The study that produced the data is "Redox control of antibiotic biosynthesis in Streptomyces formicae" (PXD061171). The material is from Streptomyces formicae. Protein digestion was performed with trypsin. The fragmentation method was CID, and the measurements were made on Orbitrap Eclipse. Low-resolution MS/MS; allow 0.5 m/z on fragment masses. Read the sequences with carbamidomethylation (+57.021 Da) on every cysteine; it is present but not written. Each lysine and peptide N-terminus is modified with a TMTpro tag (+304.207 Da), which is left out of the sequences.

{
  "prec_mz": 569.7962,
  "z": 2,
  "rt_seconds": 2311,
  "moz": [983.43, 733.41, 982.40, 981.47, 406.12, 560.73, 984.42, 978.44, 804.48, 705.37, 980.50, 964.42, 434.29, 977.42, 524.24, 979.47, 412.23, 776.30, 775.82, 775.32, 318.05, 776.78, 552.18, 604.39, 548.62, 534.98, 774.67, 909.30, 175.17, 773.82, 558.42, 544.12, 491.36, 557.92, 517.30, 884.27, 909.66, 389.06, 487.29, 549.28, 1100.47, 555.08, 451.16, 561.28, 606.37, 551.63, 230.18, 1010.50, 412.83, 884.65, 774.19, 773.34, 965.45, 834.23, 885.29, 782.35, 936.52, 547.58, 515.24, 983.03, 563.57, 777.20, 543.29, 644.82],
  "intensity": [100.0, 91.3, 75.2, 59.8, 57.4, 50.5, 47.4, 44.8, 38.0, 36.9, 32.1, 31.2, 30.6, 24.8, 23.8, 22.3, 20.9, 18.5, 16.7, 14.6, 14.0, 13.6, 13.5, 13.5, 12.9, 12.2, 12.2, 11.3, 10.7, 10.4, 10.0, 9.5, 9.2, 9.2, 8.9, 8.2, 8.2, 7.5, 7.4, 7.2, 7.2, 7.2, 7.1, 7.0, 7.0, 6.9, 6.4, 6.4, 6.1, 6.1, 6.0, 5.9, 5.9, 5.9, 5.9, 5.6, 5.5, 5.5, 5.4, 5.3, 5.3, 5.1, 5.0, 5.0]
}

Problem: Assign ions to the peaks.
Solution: [(175.17, "y1 +R"), (406.12, "y3 +AC"), (705.37, "y6 +GIE"), (434.29, "b1 +E"), (491.36, "b2 +G"), (604.39, "b3 +I"), (733.41, "b4 +E"), (804.48, "b5 +A"), (964.42, "b6 +C"), (318.05, "y2-NH3"), (517.30, "y4-H2O"), (936.52, "a6"), (560.73, "prec-H2O++"), (965.45, "b6 13C")]

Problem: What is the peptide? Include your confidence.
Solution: EGIEACR, probability 0.99

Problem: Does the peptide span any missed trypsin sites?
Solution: No site was missed.

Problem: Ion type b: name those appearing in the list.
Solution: b1, b2, b3, b4, b5 and b6.

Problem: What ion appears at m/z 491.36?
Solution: m/z 491.36 is due to b2, that is, the first 2 residues (EG), charge 1+.